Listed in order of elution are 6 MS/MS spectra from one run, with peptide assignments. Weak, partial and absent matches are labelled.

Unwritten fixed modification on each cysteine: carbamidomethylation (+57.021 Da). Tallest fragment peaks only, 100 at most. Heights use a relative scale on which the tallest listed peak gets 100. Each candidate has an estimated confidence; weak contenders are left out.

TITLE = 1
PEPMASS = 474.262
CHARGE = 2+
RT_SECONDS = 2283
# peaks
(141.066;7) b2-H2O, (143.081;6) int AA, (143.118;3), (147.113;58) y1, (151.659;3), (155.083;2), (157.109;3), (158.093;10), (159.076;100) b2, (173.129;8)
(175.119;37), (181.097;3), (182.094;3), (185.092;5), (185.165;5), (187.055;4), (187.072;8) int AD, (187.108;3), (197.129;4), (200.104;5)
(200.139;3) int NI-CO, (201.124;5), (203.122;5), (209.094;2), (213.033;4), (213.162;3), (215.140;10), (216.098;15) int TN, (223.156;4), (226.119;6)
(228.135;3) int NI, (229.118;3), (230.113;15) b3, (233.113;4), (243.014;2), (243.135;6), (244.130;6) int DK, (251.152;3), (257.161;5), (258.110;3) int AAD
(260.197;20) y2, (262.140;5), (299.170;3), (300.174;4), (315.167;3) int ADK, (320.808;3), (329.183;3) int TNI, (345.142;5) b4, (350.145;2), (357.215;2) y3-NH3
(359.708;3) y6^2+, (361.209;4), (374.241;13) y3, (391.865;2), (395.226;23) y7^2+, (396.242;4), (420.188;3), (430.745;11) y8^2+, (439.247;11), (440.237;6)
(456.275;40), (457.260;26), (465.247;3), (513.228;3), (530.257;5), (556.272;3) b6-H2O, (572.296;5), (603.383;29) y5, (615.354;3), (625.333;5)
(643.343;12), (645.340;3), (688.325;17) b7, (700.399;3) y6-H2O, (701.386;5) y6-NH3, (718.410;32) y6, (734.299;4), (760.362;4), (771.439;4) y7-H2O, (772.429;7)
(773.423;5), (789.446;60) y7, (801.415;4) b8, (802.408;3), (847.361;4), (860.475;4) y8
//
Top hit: SAADKTNIK, 99%

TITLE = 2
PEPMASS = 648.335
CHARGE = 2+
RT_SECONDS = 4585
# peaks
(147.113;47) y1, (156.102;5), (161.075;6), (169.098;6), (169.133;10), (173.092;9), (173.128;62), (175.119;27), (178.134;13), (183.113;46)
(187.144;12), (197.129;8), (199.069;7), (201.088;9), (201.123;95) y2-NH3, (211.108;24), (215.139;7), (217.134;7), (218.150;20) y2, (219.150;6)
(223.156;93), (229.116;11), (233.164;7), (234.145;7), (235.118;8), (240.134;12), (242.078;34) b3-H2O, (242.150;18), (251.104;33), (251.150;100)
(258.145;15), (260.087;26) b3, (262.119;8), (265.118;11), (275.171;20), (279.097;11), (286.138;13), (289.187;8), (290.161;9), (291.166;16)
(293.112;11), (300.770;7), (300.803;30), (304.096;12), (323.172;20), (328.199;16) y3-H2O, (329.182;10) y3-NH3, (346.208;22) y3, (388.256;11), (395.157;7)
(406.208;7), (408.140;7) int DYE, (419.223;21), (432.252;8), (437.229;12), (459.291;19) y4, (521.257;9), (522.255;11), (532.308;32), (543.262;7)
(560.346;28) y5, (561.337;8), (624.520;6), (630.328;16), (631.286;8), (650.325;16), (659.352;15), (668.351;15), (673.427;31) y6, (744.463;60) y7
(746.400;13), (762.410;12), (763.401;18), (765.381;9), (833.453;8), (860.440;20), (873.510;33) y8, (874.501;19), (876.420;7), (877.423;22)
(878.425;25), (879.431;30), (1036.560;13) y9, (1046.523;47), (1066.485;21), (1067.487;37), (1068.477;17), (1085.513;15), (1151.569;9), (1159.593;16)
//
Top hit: GSDYEALTLQAK, 90%

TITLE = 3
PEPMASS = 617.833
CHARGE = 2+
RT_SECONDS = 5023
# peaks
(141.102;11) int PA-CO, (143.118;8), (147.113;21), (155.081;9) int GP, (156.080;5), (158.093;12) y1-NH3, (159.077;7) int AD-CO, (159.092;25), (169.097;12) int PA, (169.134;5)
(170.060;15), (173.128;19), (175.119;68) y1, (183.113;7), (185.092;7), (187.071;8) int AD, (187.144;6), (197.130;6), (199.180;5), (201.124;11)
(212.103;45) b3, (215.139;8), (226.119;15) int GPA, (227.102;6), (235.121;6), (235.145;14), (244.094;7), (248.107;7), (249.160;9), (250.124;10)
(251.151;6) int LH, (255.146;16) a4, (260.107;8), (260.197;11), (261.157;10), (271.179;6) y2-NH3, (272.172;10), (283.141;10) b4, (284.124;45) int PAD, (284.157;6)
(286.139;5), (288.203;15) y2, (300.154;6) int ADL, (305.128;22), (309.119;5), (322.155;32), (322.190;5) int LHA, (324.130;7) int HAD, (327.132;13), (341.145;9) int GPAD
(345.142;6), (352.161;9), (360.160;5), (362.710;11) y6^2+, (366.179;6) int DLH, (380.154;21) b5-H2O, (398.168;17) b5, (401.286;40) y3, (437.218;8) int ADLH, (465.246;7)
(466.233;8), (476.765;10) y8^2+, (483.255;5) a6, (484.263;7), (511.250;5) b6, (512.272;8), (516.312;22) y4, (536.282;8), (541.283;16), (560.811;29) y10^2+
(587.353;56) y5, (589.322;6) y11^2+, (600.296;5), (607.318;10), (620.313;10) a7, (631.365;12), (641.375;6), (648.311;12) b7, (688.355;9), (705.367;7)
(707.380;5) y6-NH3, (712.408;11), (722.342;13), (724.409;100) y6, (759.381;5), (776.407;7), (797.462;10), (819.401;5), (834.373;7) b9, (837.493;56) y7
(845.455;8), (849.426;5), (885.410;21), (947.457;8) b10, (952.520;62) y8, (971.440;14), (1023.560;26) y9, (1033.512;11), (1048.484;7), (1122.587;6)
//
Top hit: GGPADLHADLLR, 99%

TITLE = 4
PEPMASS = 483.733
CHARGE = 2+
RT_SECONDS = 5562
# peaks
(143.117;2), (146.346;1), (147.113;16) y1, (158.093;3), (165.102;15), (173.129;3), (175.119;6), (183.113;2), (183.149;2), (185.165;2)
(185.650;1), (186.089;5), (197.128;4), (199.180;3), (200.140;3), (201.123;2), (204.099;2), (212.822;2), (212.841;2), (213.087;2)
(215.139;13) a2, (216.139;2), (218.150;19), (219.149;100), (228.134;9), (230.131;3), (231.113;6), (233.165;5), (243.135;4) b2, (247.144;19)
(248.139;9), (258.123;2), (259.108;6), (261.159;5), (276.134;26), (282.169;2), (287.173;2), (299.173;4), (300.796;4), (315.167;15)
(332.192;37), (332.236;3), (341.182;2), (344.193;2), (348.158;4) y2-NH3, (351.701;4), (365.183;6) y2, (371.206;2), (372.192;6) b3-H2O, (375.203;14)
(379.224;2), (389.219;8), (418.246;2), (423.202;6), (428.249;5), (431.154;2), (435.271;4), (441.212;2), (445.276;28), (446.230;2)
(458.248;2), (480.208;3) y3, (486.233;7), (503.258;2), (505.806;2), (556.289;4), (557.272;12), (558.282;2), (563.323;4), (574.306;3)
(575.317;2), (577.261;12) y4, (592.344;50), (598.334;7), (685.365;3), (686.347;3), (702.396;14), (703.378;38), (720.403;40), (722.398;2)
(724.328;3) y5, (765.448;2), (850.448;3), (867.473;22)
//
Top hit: ELFPDW(+31.99)K, 40%

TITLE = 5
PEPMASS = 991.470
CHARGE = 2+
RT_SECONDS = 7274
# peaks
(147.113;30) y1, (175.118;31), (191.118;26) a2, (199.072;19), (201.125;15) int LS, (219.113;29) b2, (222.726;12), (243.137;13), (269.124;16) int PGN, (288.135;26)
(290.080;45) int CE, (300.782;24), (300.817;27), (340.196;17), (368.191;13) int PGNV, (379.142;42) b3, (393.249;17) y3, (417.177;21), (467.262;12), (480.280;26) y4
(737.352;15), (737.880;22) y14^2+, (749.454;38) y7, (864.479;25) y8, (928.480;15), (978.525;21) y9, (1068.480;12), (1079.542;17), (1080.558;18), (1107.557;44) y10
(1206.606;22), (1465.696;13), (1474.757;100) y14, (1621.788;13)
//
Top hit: AFCEPGNVENN(+0.98)GVLSFVK, 98%

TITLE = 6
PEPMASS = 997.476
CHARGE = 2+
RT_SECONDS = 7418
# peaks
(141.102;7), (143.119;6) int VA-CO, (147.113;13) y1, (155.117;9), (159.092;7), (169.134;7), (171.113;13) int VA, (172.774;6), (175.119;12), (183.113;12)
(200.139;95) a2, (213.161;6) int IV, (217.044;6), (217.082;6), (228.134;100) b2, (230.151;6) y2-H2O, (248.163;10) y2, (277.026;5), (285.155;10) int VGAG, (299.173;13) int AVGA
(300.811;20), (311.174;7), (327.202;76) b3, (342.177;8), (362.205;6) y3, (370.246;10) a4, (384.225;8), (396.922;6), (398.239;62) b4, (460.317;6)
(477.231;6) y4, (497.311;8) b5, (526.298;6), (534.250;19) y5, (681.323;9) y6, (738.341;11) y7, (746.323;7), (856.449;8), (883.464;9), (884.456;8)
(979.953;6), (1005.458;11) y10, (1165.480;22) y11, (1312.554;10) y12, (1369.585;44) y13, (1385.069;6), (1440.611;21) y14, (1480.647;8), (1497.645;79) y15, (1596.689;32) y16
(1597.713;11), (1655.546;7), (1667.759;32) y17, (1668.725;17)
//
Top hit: NIVAVGAGFCD(-18.01)GLGFGDNTK, 85%

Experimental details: Species of origin: Rattus norvegicus. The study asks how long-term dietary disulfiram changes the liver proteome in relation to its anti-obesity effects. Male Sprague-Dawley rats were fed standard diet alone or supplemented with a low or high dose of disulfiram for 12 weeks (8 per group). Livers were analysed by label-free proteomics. The sample: strain: Sprague-Dawley; material: liver; treatment: disulfiram; dose: 100 mg/kg body weight; medium: standard diet; time: 12 weeks. The proteins underwent trypsin digestion. For these measurements the instrument was Q Exactive and fragmentation was done by HCD.